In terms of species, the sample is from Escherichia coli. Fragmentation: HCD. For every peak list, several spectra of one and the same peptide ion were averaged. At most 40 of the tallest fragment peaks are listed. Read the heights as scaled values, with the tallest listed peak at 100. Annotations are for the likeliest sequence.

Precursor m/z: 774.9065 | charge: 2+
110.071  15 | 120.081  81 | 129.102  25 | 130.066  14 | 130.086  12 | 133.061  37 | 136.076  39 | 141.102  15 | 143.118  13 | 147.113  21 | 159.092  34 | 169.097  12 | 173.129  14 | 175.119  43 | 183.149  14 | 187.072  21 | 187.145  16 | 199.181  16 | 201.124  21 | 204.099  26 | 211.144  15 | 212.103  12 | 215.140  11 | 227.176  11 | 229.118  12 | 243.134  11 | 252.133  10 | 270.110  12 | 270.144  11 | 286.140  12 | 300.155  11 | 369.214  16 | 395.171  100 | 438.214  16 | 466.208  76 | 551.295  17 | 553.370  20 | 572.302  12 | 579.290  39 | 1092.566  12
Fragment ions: 133.061 [y1+], 204.099 [y2+], 572.302 [y6+], 395.171 [b3+], 466.208 [b4+], 579.290 [b5+], 187.072 [y2-NH3+], 286.140 [y3-NH3+], 438.214 [a4+], 551.295 [a5+], 252.133 [internal-PTA-H2O], 270.144 [internal-PTA], 300.155 [internal-IGE], 369.214 [internal-PTAV], 159.092 [imm(W)]
Interpretation: Q[Gln->pyro-Glu]PWAIGEVLPTAVAN, fairly high, 90%
Chemical formula: C72H109N17O21
Explained intensity: 47%
Bond coverage: 6 of 14
Protein: Cytochrome bd-I ubiquinol oxidase subunit 1 (cydA, P0ABJ9)
Residues: 449-463
Species: Escherichia coli